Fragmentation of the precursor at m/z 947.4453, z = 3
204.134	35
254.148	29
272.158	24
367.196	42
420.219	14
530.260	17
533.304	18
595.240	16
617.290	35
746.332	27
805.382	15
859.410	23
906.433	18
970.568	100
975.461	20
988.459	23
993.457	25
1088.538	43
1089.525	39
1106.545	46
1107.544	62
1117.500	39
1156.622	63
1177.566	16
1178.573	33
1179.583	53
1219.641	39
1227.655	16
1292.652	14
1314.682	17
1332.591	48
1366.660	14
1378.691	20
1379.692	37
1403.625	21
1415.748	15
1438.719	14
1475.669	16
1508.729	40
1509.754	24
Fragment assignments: 204.134 (y(2)); 367.196 (y(3)); 530.260 (y(4)); 617.290 (y(5)); 746.332 (y(6)); 805.382 (b(6)); 859.410 (y(7)); 906.433 (b(7)); 975.461 (b(8)-H2O); 988.459 (y(8)); 993.457 (b(8)); 1088.538 (b(9)-H2O); 1106.545 (b(9)); 1107.544 (b(9) iso1); 1117.500 (y(9)); 1219.641 (b(10)); 1332.591 (y(11)); 1366.660 (b(11)); 1403.625 (y(12)); 1508.729 (b(13))
Proposed peptide: VYLEHYTSILM[Oxidation]AASQEELESYYGK
Probability correct: 99%
Monoisotopic mass: 2839.3262 Da
Protein: Diphthine methyl ester synthase (DPH5, P32469)
Location: 29-52
Taxon: Saccharomyces cerevisiae
Order not shown by the fragments: V1-Y6, S14-Q15, G23-K24

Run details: This sample is of Saccharomyces cerevisiae origin. Experimental condition: material: whole cell lysate, affinity pulldown eluate; medium: YPD; time: mid-exponential phase. The protease used was trypsin. The measurements were made on Q Exactive.